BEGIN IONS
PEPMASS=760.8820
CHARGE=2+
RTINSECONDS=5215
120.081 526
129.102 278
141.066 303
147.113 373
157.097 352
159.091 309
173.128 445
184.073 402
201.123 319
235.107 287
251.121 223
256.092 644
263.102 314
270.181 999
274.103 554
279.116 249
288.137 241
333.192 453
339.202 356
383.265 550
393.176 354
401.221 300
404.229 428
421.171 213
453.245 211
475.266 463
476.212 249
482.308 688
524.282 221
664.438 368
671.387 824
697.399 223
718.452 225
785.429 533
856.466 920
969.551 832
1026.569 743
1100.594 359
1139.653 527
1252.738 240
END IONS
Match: GTDFMLANPVAAWK
How sure: very high, 99%
Competing matches: none
PTMs: none; Molecular formula: C70H105N17O19S; Protein: 4-amino-5-hydroxymethyl-2-methylpyrimidine phosphate synthase (A0A0F7SME3); Position in protein: 235-248; Species: Phaffia rhodozyma; Stretches of unproven order: G1-D3, P9-V10
Labelled peaks: 120.081 (imm. F); 129.102 (y1-H2O); 141.066 (b2-H2O); 147.113 (y1); 159.091 (imm. W); 235.107 (int DF-CO); 251.121 (int FM-CO); 256.092 (b3-H2O); 263.102 (int DF); 274.103 (b3); 279.116 (int FM); 333.192 (y2); 339.202 (int PVAA); 393.176 (a4); 404.229 (y3); 421.171 (b4); 475.266 (y4); 671.387 (y6); 785.429 (y7); 856.466 (y8); 969.551 (y9); 1100.594 (y10)

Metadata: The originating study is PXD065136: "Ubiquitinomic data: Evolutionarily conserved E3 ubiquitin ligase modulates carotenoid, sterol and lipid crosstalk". The biological source of the sample is Phaffia rhodozyma. The sample: strain: CBS 6938; material: cells; time: 12 h culture; extract: K-ε-GG ubiquitin remnant peptide enrichment. Protease for the digest: trypsin. MS2 spectra: HCD, acquired on Q Exactive HF-X.